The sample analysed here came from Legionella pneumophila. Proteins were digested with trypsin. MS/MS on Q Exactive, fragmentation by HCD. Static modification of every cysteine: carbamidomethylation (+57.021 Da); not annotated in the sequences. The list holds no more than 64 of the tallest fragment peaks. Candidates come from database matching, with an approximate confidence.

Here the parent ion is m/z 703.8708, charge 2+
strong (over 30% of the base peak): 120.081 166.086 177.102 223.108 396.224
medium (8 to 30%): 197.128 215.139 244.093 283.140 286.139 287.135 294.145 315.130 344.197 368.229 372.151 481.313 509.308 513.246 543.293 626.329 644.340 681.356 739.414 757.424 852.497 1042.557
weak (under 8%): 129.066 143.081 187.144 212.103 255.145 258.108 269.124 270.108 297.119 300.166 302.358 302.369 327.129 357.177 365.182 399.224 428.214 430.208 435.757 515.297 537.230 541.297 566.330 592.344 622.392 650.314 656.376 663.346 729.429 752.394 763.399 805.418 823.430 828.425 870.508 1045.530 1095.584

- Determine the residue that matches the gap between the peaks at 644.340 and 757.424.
  Taking the difference yields 113.084, in agreement with leucine or isoleucine (L/I), residue mass 113.084.

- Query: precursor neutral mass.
  1405.727 Da, from (m/z − 1.00728) × 2.

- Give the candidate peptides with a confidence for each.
  LTFPGGALIGDAAGF (very high, 99%)

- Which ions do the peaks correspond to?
  y1 166.086 | y2 223.108 | y3 294.145 | y4 365.182 | y6 537.230 | y7 650.314 | y8 763.399 | y12 1045.530 | b2 215.139 | b7 644.340 | b8 757.424 | b9 870.508 | b11 1042.557 | b2-18 197.128 | b3-18 344.197 | b7-18 626.329 | b8-18 739.414 | b9-18 852.497 | b12-18 1095.584 | a2 187.144 | a8 729.429 | int(GA) 129.066 | int(AA) 143.081 | int(PGG) 212.103 | int(GDA) 244.093 | int(DAA) 258.108 | int(PGGA) 283.140 | int(IGD) 286.139 | int(GDAA) 315.130 | int(IGDA) 357.177 | int(PGGAL) 396.224 | int(LIGD) 399.224 | int(PGGALI) 509.308 | imm. F 120.081

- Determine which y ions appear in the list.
  y1, y2, y3, y4, y6, y7, y8 and y12.

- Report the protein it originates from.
  Electron transfer flavoprotein-ubiquinone oxidoreductase (C3928_06430, A0A2S6EZ04), residues 311 to 325; number of other genes with the same peptide: 6.